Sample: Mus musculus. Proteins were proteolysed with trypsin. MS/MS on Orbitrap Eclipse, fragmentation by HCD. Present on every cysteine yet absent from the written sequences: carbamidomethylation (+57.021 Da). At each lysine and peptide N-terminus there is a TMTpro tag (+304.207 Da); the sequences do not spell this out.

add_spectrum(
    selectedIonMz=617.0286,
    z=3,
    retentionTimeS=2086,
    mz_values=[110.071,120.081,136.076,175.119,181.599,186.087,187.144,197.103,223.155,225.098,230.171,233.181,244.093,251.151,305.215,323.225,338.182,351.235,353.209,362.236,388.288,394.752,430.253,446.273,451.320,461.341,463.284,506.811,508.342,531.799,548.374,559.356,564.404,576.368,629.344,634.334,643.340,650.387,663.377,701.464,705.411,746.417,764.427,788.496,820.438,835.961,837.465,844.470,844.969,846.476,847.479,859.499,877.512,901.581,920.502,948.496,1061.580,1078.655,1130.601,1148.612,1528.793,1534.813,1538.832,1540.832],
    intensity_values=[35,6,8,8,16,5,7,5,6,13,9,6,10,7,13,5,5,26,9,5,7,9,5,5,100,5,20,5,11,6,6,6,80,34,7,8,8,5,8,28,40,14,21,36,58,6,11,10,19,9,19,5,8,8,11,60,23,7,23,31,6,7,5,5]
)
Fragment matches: imm(H) 110.071 | int(SH-CO) 197.103 | int(HL-CO) 223.155 | int(SH) 225.098 | int(DQ) 244.093 | int(HL) 251.151 | whole tag 305.215 | int(LSH) 338.182 | y3²⁺ 351.235 | b1 362.236 | y4²⁺ 394.752 | y1 451.320 | b2 463.284 | y6-NH3²⁺ 506.811 | a3 548.374 | y2 564.404 | b3 576.368 | b9-H2O²⁺ 634.334 | b9²⁺ 643.340 | y3 701.464 | b4 705.411 | y4 788.496 | b5 820.438 | y5 901.581 | a6 920.502 | b6 948.496 | b7 1061.580 | b8-H2O 1130.601 | b8 1148.612
Top hit: GTLEDQLSHLK
Probability: 99%
Elemental formula: C69[13C]14H139N17[15N]4O25
Calculated monoisotopic mass: 1848.0602 Da
Precursor mass error: +2.0 ppm
Protein: Alpha-actinin-4 (Actn4, P57780)
Protein positions: 682-692
Species: Mus musculus
Precursor neutral mass: 1848.064 Da